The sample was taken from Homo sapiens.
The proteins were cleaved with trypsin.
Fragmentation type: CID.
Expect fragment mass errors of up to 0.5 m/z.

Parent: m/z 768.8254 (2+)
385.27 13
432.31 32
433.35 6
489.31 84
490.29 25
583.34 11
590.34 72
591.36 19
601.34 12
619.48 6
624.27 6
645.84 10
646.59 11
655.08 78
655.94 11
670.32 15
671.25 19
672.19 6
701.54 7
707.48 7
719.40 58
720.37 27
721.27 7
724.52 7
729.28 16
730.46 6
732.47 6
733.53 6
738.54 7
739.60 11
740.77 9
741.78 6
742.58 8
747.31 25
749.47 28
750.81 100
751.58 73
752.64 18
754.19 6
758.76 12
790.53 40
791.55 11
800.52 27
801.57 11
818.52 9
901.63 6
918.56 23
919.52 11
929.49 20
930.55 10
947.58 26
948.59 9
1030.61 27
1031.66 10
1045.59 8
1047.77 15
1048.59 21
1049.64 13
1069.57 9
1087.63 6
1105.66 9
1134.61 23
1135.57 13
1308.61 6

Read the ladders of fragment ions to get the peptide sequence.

Since the precursor at m/z 768.8254 has charge 2+, its neutral mass is 1535.636 Da.

y ladder from the C-terminus, baseline water + proton = 19.018:
y 432.31: +413.29 = a stretch that the mass alone does not identify
y 489.31: +57.00 = G
y 590.34: +101.03 = T
y 719.40: +129.06 = E
y 790.53: +71.13 = A
y 918.56: +128.03 = K/Q
y 1134.61: +216.05 = a gap consistent with D + T, or E + S
y 1308.61: +174.00 = a mass that would fit S + S
MH+ - last y ion: 228.03 = a gap consistent with D + L/I, or E + V, or M + P, or N + N

b series, read from the N-terminus, beginning at a proton (1.007):
b 490.29: +489.28 = a stretch that the mass alone does not identify
b 619.48: +129.19 = E
b 747.31: +127.83 = K/Q
b 818.52: +71.21 = A
b 947.58: +129.06 = E
b 1048.59: +101.01 = T
b 1105.66: +57.07 = G
From: last b ion; to: whole peptide (MH+ - H2O); difference: 412.97 = a stretch that the mass alone does not identify

From b 490.29, y 1134.61 and the neutral mass: 87.25 = S

Reading, N- to C-terminus: (228.03 Da)(174.00 Da)SE(K/Q)AETG(413.29 Da) (unresolved stretches are given as masses).

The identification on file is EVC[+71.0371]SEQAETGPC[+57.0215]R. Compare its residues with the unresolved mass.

228.03: EV, 228.111 by calculation
174.00: C[+71.0371], 174.046 by calculation
413.29: PC[+57.0215]R, 413.185 by calculation
Total: 1535.634 Da calculated, 1535.636 Da from the precursor.

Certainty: fairly confident, 90%
Assignments: 385.27: b3-H2O, 432.31: y3, 433.35: y3 13C, 489.31: y4, 490.29: b4, 590.34: y5, 601.34: b5-H2O, 619.48: b5, 655.08: y11 2+, 701.54: y6-H2O, 719.40: y6, 720.37: y6 13C, 747.31: b6, 790.53: y7, 791.55: y7 13C, 800.52: b7-H2O, 801.57: b7-H2O 13C, 818.52: b7, 901.63: y8-NH3, 918.56: y8, 919.52: y8 13C, 929.49: b8-H2O, 930.55: b8-H2O 13C, 947.58: b8, 948.59: b8 13C, 1030.61: b9-H2O or y9-NH3, 1048.59: b9, 1049.64: b9 13C, 1087.63: b10-H2O, 1105.66: b10, 1134.61: y10, 1135.57: y10 13C, 1308.61: y11